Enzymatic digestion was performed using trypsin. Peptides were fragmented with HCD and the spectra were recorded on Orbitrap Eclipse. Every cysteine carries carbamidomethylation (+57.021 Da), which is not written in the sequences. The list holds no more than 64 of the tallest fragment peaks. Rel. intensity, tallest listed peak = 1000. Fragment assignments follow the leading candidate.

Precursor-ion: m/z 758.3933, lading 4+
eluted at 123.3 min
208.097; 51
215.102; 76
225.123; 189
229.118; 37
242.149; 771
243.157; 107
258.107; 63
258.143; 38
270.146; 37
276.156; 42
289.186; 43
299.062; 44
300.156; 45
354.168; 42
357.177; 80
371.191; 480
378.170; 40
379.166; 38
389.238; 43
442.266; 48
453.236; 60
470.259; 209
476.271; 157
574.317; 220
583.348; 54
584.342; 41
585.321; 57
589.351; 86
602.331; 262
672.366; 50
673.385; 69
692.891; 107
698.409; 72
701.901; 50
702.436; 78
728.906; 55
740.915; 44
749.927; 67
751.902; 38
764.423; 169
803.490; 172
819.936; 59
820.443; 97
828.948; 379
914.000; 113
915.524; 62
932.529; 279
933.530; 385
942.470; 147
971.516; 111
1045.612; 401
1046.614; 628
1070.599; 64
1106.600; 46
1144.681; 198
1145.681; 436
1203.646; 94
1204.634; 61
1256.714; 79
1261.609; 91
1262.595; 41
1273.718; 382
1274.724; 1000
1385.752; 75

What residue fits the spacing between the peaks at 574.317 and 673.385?
Measured gap 99.068 versus residue mass 99.068: a match to valine (V).

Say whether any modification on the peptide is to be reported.
Negative.

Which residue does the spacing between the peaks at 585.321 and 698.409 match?
For a gap of 113.088, the match is leucine or isoleucine (L/I), with residue mass 113.084.

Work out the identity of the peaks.
289.186 is y3 +AAK, 574.317 is y6 +GVE, 673.385 is y7 +V, 672.366 is y13++, 728.906 is y14++ +L, 764.423 is y15++ +A, 828.948 is y16++ +E, 914.000 is y18++ +GL, 971.516 is y19++ +D, 215.102 is b2 +DV, 585.321 is b5 +IKE, 698.409 is b6 +I, 942.470 is b8 +ED, 1261.609 is b11 +FDG, 819.936 is y16-H2O++, 820.443 is y16-NH3++

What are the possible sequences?
DVIKEIEDFDGLEALRLEGNTVGVEAAK
ID confidence: 99%